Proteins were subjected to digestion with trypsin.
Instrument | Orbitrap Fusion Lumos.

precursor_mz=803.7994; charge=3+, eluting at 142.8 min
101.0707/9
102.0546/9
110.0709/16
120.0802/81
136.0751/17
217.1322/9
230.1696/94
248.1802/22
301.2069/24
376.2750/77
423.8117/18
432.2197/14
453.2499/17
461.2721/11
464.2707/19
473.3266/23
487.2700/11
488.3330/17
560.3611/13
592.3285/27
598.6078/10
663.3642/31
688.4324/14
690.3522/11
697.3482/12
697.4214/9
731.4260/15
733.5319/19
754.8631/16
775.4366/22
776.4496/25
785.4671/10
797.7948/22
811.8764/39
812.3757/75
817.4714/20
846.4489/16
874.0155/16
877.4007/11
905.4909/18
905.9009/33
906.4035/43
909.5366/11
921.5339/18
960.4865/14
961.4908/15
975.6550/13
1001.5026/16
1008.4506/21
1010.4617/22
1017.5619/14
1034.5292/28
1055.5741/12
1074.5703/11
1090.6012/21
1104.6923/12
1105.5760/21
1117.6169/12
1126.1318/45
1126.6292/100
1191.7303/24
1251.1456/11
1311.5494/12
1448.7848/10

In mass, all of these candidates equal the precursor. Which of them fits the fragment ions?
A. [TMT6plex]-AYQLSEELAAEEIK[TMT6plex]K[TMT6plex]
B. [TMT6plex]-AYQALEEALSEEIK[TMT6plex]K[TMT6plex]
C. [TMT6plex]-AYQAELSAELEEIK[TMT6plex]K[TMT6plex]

Answer: B, [TMT6plex]-AYQALEEALSEEIK[TMT6plex]K[TMT6plex]. Count of matched b and y ions: 11 for A, 20 for B and 14 for C.

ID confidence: confident
Marked peaks:
cleaved tag	230.1696
y1	376.2750
b4	663.3642
b7	1034.5292
b3	592.3285
b5	776.4496
b1	301.2069
y6	1191.7303
precursor-H2O^3	797.7948
b8	1105.5760
y10^2	817.4714
b2	464.2707
y2	733.5319
b6	905.4909
y3^2	423.8117
y4^2	488.3330
Y immonium	136.0751
y11^2	874.0155
b14^2	1017.5619
y8^2	688.4324
y4	975.6550
y5	1104.6923
y12^2	909.5366
Q immonium	101.0707
E immonium	102.0546